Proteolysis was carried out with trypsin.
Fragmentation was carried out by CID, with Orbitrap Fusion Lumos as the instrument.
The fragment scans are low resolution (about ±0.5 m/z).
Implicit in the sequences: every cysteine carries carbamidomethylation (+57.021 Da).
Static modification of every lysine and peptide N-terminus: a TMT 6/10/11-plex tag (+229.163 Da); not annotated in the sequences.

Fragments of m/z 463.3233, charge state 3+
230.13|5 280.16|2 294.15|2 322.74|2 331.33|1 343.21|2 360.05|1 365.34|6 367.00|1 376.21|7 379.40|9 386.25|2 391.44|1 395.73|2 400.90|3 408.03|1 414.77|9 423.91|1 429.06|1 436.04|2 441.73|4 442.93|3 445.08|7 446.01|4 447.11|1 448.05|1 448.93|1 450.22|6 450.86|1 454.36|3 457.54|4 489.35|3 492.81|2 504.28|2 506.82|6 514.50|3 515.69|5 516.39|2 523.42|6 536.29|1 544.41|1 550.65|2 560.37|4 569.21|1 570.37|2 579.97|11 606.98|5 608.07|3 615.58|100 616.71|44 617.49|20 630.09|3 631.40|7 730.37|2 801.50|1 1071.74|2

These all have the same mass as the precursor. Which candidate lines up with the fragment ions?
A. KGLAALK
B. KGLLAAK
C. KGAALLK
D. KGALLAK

A, peptide KGLAALK. Matched b and y ions: 12 for A, 10 for B, 8 for C and 9 for D.

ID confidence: 0.90
Close rivals: KALGALK (prob. 0.05)
Matched peaks, assuming the first: b(3)++ 379.40; b(4)++ 414.77; y(1) 376.21; y(4) 631.40; b(5)++ 450.22; b(6)++ 506.82; precursor-H2O+++ 457.54; y(3) 560.37; y(2) 489.35; b(2)++ 322.74; b(1)++ 294.15